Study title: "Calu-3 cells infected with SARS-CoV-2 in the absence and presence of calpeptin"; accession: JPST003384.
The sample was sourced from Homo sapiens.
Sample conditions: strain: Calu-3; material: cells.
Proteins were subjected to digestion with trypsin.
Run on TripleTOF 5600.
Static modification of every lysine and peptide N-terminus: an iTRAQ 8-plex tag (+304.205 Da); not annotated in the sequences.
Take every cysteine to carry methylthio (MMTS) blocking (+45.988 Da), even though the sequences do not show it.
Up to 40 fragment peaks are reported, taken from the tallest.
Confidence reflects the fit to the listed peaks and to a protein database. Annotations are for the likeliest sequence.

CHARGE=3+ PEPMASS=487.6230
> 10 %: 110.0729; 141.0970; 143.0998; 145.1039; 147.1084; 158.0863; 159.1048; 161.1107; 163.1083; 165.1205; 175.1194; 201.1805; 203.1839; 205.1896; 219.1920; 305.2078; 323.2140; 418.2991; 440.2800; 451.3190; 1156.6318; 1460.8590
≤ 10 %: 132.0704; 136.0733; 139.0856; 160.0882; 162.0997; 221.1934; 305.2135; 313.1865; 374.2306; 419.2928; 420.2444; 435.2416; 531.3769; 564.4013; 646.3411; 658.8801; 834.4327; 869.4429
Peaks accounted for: 451.3190 is y1 +K, 564.4013 is y2 +L, 646.3411 is b3-NH3, 1460.8590 is parent, 305.2135 is tag ion
ID: SRDSFLK (prob. 90%)
Mods: only the fixed ones
Formula: C51[13C]14H109N17[15N]2O18
Theoretical neutral mass: 1459.8608 Da
Share of listed intensity explained: 25%
Cleavages seen: 2 of 6
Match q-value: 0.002
Measured neutral mass: 1459.847 Da
Order taken from the database: S1-F5